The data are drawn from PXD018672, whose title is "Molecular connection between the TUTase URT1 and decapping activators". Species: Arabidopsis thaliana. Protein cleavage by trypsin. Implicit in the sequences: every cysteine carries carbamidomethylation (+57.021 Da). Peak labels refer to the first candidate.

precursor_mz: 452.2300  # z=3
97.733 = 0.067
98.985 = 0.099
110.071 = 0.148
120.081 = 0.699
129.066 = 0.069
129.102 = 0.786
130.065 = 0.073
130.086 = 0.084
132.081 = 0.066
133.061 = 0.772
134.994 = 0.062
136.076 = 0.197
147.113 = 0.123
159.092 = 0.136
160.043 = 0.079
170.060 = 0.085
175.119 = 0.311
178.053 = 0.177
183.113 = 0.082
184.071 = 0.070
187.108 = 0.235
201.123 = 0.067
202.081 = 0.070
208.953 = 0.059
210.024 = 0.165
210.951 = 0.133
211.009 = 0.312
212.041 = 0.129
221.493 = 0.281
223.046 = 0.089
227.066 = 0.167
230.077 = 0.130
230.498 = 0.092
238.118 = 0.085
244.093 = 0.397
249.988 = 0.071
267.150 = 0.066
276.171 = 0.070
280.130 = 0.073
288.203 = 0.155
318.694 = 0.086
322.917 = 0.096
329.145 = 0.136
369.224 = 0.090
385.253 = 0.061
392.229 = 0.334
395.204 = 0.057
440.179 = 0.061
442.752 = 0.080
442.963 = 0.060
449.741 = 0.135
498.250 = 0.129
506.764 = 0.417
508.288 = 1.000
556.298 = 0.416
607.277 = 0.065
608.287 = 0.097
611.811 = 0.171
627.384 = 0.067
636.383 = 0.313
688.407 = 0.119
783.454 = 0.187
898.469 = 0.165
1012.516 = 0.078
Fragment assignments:
175.119	y1
288.203	y2
508.288	y4
636.383	y5
318.694	y5^2+
783.454	y6
392.229	y6^2+
449.741	y7^2+
1012.516	y8
506.764	y8^2+
556.298	y9^2+
244.093	b2
498.250	y8-NH3^2+
611.811	y10-NH3^2+
227.066	b2-NH3
440.179	b4-NH3
202.081	internal ND-CO
230.077	internal ND
276.171	internal FK
329.145	internal VND
120.081	imm. F
136.076	imm. Y
Proposed sequence: DQVNDFKGYIR
ID confidence: 99%
PTMs: none | Formula: C60H91N17O19 | Measured neutral mass: 1353.668 Da | Residues whose order the peaks leave open: D1-Q2, G8-Y9